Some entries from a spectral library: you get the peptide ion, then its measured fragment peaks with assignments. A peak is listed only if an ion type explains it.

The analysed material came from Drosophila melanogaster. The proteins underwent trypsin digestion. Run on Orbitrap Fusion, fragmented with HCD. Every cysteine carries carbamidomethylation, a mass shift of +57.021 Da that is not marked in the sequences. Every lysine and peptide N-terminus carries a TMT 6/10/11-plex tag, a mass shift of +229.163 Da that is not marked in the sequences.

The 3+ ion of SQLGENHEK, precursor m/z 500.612
110.07/100 [immonium H]
376.27/51 [y1]
230.17/46 [whole tag]
505.32/42 [y2]
445.26/33 [b2]
744.41/27 [b5]
615.37/16 [b4]
558.34/13 [b3]
417.27/11 [a2]
642.38/10 [y3]
370.20/10 [y4-17^2]
Posterior probability: 0.99

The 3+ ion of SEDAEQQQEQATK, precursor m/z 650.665
761.35/100 [b5]
561.27/95 [b3]
632.31/86 [b4]
530.35/51 [y3-18]
240.10/49 [internal EQ-18]
230.17/44 [whole tag]
889.41/37 [b6]
459.31/35 [y2-18]
376.28/23 [y1]
477.32/20 [y2]
733.36/19 [a5]
658.41/16 [y4-18]
861.41/14 [a6]
548.36/13 [y3]
676.42/12 [y4]
257.12/12 [internal QQ]
418.25/11 [a2]
787.45/10 [y5-18]
604.31/10 [a4]
258.11/9 [internal EQ]
1017.46/9 [b7]
446.24/8 [b2]
Posterior probability: 0.99

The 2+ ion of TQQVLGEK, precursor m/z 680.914
230.17/100 [whole tag]
587.33/78 [b3]
562.34/66 [y3]
675.42/65 [y4]
686.40/60 [b4]
376.28/40 [y1]
799.49/36 [b5]
331.22/32 [b1]
459.28/31 [b2]
774.49/30 [y5]
559.34/24 [a3]
658.41/24 [a4]
985.55/23 [b7]
902.55/18 [y6]
1030.61/17 [y7]
303.22/17 [a1]
856.51/15 [b6]
672.40/14 [p-17^2]
505.32/13 [y2]
957.56/9 [a7]
431.28/9 [a2]
671.91/9 [p-18^2]
885.52/8 [y6-17]
1013.58/8 [y7-17]
257.12/6 [internal QQ]
441.27/5 [b2-18]
771.49/5 [a5]
356.19/3 [internal QQV]
884.54/2 [y6-18]
669.38/2 [b4-17]
Posterior probability: 0.99